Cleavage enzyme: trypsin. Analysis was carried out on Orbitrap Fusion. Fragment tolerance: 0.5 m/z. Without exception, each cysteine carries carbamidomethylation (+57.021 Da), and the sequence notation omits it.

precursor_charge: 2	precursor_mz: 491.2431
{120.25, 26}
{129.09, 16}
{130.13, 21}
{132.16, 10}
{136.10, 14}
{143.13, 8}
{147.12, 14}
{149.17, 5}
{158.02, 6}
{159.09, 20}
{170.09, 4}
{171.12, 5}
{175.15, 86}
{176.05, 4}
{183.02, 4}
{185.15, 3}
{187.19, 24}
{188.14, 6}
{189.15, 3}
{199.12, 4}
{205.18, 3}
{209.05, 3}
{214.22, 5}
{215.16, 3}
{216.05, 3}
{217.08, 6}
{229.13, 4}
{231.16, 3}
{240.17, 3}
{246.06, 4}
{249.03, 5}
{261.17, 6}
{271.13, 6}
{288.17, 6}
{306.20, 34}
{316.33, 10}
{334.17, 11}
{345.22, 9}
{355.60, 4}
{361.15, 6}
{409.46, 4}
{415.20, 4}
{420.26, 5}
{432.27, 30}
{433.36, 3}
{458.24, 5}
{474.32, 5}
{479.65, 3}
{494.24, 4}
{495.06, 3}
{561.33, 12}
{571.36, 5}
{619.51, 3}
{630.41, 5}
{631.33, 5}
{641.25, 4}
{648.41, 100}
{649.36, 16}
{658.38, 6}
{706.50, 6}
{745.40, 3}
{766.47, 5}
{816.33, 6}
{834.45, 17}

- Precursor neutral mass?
  980.472 Da, obtained as 2 × (m/z − 1.00728).

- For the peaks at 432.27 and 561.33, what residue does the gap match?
  The two peaks differ by 129.06; this matches glutamate (E), residue mass 129.04.

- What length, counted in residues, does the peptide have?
  A total of 8 residues.

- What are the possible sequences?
  FWSEGSLR
Assignment confidence: very high, 99%

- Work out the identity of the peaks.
  175.15 y1 +R; 288.17 y2 +L; 432.27 y4 +GS; 561.33 y5 +E; 648.41 y6 +S; 834.45 y7 +W; 334.17 b2 +FW; 630.41 y6-H2O; 631.33 y6-NH3; 816.33 y7-H2O; 306.20 a2; 159.09 imm. W; 433.36 y4+i; 649.36 y6+i

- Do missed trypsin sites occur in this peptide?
  Missed sites: 0.

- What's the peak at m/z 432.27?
  m/z 432.27 is assigned as y4, that is, the last 4 residues (GSLR), charge 1+.

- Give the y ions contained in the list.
  y1, y2, y4, y5, y6 and y7.

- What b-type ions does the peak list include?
  b2.